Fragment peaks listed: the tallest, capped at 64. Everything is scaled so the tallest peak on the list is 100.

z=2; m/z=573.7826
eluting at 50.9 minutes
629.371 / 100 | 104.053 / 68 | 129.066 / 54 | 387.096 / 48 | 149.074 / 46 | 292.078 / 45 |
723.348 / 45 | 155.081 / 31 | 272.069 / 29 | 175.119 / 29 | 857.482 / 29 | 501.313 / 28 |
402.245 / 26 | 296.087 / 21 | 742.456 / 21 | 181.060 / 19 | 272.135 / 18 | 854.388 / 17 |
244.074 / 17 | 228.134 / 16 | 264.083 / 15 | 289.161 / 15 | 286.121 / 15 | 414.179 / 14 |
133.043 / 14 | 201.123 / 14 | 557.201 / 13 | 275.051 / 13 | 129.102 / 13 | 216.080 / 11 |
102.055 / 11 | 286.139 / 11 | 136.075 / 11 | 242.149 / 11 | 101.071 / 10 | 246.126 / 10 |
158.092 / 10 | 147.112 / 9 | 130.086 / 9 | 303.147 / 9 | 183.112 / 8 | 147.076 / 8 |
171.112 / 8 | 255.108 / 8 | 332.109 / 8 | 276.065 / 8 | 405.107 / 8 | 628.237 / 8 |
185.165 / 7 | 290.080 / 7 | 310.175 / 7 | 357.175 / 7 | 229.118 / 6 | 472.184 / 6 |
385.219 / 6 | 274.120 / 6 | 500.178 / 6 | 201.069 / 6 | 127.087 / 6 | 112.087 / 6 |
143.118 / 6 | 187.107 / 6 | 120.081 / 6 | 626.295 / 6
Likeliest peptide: EC[Carbamidomethyl]DLGAVINR
Confidence: 0.99
Modified residues: carbamidomethylation on C2; Molecular formula: C46H79N15O17S; Mass error: +0.6 ppm; Bond coverage: 7 of 9; Protein match: Serrate RNA effector molecule homolog (Bm3078, A0A4E9F7N9); Residues: 376-385; Neutral mass: 1145.551 Da
Fragment ions: 175.119 is y1, 289.161 is y2, 402.245 is y3, 501.313 is y4, 629.371 is y6, 742.456 is y7, 857.482 is y8, 290.080 is b2, 405.107 is b3, 158.092 is y1-17, 272.135 is y2-17, 385.219 is y3-17, 272.069 is b2-18, 387.096 is b3-18, 500.178 is b4-18, 557.201 is b5-18, 628.237 is b6-18, 102.055 is a1, 228.134 is int. GAV, 242.149 is int. LGA, 286.139 is int. DLG, 357.175 is int. DLGA, 112.087 is imm(R-17), 133.043 is imm(C(cam))

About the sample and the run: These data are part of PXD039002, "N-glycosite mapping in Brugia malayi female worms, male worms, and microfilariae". The sample derives from Brugia malayi. Recorded for this sample: material: microfilariae; time: microfilariae; treatment: PNGase F deglycosylation in 18O water; extract: total tryptic peptides (no enrichment). The peptides come from proteins digested with trypsin. Fragment spectra were generated by HCD and measured on Q Exactive.